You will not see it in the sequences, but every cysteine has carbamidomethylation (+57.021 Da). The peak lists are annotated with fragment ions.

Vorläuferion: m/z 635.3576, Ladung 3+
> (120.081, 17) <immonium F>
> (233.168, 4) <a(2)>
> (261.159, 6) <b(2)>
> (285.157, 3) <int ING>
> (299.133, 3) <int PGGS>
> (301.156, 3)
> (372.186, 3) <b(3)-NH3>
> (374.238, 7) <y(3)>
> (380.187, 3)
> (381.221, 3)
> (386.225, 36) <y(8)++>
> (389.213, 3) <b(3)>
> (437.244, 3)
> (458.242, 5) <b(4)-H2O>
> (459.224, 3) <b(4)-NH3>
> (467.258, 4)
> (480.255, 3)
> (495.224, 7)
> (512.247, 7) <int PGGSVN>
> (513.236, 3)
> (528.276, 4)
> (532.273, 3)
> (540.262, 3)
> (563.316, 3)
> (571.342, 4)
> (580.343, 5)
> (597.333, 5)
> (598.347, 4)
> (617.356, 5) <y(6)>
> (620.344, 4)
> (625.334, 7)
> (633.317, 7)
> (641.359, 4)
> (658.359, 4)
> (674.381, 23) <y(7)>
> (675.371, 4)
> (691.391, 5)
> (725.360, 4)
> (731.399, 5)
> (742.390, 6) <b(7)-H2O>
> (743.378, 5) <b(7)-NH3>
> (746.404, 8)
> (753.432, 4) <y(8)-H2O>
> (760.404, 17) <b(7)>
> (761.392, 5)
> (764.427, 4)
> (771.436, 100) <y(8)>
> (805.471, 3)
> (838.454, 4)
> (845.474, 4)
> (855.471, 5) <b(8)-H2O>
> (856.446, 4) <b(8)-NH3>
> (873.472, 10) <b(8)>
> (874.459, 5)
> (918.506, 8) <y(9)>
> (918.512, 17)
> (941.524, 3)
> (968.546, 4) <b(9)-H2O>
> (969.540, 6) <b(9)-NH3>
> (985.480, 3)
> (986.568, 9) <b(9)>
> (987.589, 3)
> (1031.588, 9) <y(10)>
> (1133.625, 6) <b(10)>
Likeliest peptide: LFQSINGILFPGGSVNIK
Probability correct: 99%
Could also be: -
Molecular formula: C89H142N22O24
Theoretical neutral mass: 1903.0567 Da
Explained intensity: 67%
Bond coverage: 9 of 17
Observed mass: 1903.051 Da
Residues the ladder does not order: L1-F2, S4-G7, G13-V15, N16-K18

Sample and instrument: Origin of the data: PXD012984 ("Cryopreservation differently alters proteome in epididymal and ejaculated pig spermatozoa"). The sample under study is from Sus scrofa domesticus. Experimental condition: material: spermatozoa. Digested with trypsin. Instrument for these spectra: TripleTOF 5600.